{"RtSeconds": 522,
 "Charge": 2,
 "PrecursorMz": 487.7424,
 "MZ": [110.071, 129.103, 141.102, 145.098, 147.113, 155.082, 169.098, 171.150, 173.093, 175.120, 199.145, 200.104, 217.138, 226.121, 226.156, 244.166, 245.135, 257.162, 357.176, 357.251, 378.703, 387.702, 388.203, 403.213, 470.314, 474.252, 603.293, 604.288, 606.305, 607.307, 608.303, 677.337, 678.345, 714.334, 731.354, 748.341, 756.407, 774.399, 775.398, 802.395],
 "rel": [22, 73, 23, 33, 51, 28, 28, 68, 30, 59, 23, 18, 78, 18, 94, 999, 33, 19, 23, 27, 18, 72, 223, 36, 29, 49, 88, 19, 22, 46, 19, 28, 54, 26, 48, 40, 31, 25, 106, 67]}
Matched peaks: y1 +R 175.120; y3 +PM 403.213; y4 +A 474.252; y5 +E 603.293; y6 +Q 731.354; y7 +A 802.395; b2 +AT 173.093; y6-NH3 714.334; y6-H2O^2 357.176; b2-H2O 155.082; b3-H2O 226.121; a2 145.098
Top hit: ATAQEAPMR (confident)
PTMs: none; Chemical formula: C39H67N13O14S; Calculated monoisotopic mass: 973.4651 Da; Precursor mass error: +5.3 ppm; Matched intensity: 18%; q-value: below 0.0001; Taxon: Nitratidesulfovibrio vulgaris; Stretches of unproven order: A1-T2, P7-M8

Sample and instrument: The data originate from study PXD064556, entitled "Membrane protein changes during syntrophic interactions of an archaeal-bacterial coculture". The study covers Nitratidesulfovibrio vulgaris str. Hildenborough and Methanococcus maripaludis S2. The sample was digested using trypsin. Which instrument and fragmentation? Orbitrap Exploris 480 and HCD.